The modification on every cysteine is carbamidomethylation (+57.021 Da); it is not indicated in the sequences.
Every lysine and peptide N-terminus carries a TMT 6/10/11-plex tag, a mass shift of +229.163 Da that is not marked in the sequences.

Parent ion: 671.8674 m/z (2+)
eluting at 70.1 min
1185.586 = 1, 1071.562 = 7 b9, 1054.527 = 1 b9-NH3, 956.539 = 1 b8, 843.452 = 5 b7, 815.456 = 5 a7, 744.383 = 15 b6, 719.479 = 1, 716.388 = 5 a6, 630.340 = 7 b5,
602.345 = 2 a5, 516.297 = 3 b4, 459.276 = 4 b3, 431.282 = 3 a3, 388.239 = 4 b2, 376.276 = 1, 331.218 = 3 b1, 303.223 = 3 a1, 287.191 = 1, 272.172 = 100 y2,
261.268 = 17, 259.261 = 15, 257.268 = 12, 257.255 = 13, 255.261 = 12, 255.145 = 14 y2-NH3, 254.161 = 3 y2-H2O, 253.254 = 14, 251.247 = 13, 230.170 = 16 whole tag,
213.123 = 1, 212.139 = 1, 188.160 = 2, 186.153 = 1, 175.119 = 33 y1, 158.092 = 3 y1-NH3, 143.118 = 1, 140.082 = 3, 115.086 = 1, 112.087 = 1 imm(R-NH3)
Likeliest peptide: TGAGNNVIDPR (confidence 99%)
Modifications: only the fixed ones
Calculated mass: 1341.7204 Da
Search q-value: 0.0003
Source protein: Protein Asterix (MGAL_10B062966, A0A8B6GKY7)
Taxon: Mytilus galloprovincialis
Neutral mass: 1341.720 Da

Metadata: In terms of species, the sample is from Mytilus galloprovincialis. Proteins were digested with trypsin. The instrument used was LTQ Orbitrap Elite.